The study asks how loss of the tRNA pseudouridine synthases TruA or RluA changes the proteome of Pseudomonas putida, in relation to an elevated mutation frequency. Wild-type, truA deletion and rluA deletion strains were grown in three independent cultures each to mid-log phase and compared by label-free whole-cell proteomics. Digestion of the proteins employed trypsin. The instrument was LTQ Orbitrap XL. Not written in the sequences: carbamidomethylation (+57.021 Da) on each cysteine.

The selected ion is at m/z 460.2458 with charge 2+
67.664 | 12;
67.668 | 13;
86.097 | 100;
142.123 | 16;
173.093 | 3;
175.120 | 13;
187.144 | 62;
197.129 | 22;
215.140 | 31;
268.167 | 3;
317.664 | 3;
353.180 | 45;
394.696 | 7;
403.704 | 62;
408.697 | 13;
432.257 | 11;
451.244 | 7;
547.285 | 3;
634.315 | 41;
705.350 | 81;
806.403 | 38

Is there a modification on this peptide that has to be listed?
Modifications to report: none.

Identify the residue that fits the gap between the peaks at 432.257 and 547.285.
Measured gap 115.028 versus residue mass 115.027: a match to aspartate (D).

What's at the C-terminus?
R = arginine.

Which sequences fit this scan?
1. LTASDKER (99%)

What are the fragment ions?
Imm-L/I 86.097; internal-TA 173.093; y1 175.120; a2 187.144; b2-H2O 197.129; b2 215.140; b3-H2O 268.167; y5 2+ 317.664; y6 2+ 353.180; y7-H2O 2+ 394.696; y7 2+ 403.704; y3 432.257; p-H2O 2+ 451.244; y4 547.285; y5 634.315; y6 705.350; y7 806.403

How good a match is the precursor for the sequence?
0.0 ppm, based on a calculated m/z of 460.2458.

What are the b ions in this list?
b2.

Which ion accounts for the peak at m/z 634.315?
m/z 634.315 is assigned as y5, that is, the last 5 residues (SDKER), charge 1+.

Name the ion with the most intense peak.
m/z 86.097 is Imm-L/I: the immonium ion of leucine or isoleucine.